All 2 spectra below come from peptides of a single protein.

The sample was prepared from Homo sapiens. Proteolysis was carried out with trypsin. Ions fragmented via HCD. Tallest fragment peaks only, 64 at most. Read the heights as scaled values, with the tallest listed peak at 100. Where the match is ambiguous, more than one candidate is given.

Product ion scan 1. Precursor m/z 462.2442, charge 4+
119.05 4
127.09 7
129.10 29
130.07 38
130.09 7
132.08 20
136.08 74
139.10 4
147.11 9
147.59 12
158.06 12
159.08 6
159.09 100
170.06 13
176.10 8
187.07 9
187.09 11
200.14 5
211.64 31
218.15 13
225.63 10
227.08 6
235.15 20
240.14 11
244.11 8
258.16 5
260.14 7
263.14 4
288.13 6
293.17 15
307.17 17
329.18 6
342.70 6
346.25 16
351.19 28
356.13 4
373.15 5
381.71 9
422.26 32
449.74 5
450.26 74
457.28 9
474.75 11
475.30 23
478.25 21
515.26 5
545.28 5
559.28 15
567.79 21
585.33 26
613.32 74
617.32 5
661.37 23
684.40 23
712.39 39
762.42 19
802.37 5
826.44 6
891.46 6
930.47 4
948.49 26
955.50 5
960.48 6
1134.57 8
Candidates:
  RHGVYVWGETWEKAK	99%
Annotated peaks:
y1 147.11
y2 218.15
y3 346.25
y4 475.30
y5 661.37
y6 762.42
y6++ 381.71
y7 891.46
y8 948.49
y8++ 474.75
y9 1134.57
y9++ 567.79
y10++ 617.32
b2++ 147.59
b3 351.19
b3++ 176.10
b4 450.26
b4++ 225.63
b5 613.32
b5++ 307.17
b6 712.39
b7++ 449.74
b8 955.50
b8++ 478.25
y1-H2O 129.10
y1-NH3 130.09
y2-H2O 200.14
y4-H2O 457.28
y8-H2O 930.47
y9-NH3++ 559.28
a4 422.26
a5 585.33
a6 684.40
internal GE-CO 159.08
internal GE 187.07
internal VY-CO 235.15
internal WG 244.11
internal TW-CO 260.14
internal VY 263.14
internal TW 288.13
internal EKA 329.18
internal WEKA 515.26
internal TWEK 545.28
immonium Y 136.08
immonium W 159.09

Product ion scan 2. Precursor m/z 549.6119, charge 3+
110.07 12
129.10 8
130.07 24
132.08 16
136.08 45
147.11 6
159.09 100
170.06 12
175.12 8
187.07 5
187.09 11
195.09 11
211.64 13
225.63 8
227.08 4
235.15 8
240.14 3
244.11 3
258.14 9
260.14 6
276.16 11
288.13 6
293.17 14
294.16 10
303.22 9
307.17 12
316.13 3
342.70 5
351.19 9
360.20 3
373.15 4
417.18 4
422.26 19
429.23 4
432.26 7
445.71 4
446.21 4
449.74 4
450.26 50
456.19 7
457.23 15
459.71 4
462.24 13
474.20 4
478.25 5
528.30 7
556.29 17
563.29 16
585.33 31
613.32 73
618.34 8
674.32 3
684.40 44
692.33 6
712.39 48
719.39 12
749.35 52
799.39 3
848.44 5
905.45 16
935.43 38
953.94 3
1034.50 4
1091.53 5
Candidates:
  RHGVYVWGETWEK	99%
Annotated peaks:
y1 147.11
y2 276.16
y3 462.24
y4 563.29
y5 692.33
y6 749.35
y7 935.43
y8 1034.50
b3 351.19
b4 450.26
b4++ 225.63
b5 613.32
b5++ 307.17
b6 712.39
b7++ 449.74
b8++ 478.25
y1-H2O 129.10
y2-H2O 258.14
y5-H2O 674.32
y7-NH3++ 459.71
a4 422.26
a5 585.33
a6 684.40
internal GE 187.07
internal HG 195.09
internal WG 244.11
internal TW-CO 260.14
internal TW 288.13
internal HGV 294.16
internal WE 316.13
internal WGE 373.15
internal ETW 417.18
internal WGET 474.20
immonium H 110.07
immonium Y 136.08
immonium W 159.09

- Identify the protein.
  Methylthioribulose-1-phosphate dehydratase (APIP, Q96GX9).

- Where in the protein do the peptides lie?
  RHGVYVWGETWEK (194-206), RHGVYVWGETWEKAK (194-208).

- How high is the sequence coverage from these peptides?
  15 of its 242 residues (6%).